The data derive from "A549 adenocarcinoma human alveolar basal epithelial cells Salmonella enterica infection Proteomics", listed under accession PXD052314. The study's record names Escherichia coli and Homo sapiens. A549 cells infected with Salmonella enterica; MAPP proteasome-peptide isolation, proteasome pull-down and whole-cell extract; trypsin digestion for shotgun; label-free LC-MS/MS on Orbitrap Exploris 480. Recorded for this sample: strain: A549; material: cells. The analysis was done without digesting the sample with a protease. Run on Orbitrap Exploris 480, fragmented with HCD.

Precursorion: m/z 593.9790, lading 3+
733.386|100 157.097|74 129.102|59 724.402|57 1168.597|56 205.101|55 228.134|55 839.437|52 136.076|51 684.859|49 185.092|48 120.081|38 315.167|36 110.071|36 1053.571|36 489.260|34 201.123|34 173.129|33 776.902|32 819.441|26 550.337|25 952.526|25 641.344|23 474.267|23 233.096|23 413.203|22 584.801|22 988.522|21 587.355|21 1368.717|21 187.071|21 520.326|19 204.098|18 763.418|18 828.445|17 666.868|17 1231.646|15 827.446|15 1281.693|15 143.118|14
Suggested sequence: GGLSPSIDTLDHIRALD
Confidence: 99%
Chemical formula: C76H126N22O27 | Precursor mass error: -0.6 ppm | Backbone bonds with an ion: 10 of 16 | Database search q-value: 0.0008 | Observed mass: 1778.915 Da
Marked peaks:
ion	m/z
imm. H	110.071
SP-CO internal	157.097
LS-CO internal	173.129
SP internal	185.092
LS internal	201.123
b3	228.134
b4	315.167
PSID internal	413.203
y4	474.267
y10^2	584.801
y5	587.355
y11^2	641.344
y12^2	684.859
y13^2	733.386
y14^2	776.902
y7	839.437
y8	952.526
y9	1053.571
y10	1168.597
y12	1368.717
Probably co-isolated: HIGLVYSGMGPDYRVL, charge 3, m/z 592.98; its peaks: b5 520.326, y4 550.337, y7 819.441, b8 827.446